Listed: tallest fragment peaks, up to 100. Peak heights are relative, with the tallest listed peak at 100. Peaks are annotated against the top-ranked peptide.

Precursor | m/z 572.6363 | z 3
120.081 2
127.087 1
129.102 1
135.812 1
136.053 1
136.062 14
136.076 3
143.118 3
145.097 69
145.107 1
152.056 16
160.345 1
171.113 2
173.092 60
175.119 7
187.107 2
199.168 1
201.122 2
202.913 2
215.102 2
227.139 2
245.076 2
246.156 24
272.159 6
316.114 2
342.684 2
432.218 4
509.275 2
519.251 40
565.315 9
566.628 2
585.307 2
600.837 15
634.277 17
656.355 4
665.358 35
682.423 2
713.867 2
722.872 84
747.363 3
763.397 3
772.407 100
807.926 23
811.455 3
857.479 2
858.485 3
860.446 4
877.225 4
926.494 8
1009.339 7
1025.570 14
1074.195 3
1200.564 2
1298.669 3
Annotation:
175.119 → y1
246.156 → y2
432.218 → y4
519.251 → y5
634.277 → y6
747.363 → y7
860.446 → y8
565.315 → y10^2
600.837 → y11^2
665.358 → y12^2
722.872 → y13^2
772.407 → y14^2
807.926 → y15^2
173.092 → b2
272.159 → b3
656.355 → y12-18^2
713.867 → y13-18^2
763.397 → y14-18^2
145.097 → a2
566.628 → parent-18^3
143.118 → internal AV-28
171.113 → internal AV
187.107 → internal VD-28
215.102 → internal VD
245.076 → internal DE
316.114 → internal DEA
Sequence: TAVDEALRLLDSGEAR (prob. 99%)
Molecular formula: C71H122N22O27
Calculated monoisotopic mass: 1714.8850 Da
Mass error: +1.2 ppm
Share of listed intensity explained: 83%
Bonds covered: 13 of 15
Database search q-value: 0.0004
From protein: 2,3,4,5-tetrahydropyridine-2,6-dicarboxylate N-succinyltransferase (dapD, Q9ABE7)
Protein positions: 28-43
Neutral mass: 1714.887 Da

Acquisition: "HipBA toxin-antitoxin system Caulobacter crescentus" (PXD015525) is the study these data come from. The specimen is from Caulobacter vibrioides NA1000. The proteins were cleaved with trypsin. Fragmentation was carried out by HCD, with Q Exactive as the instrument.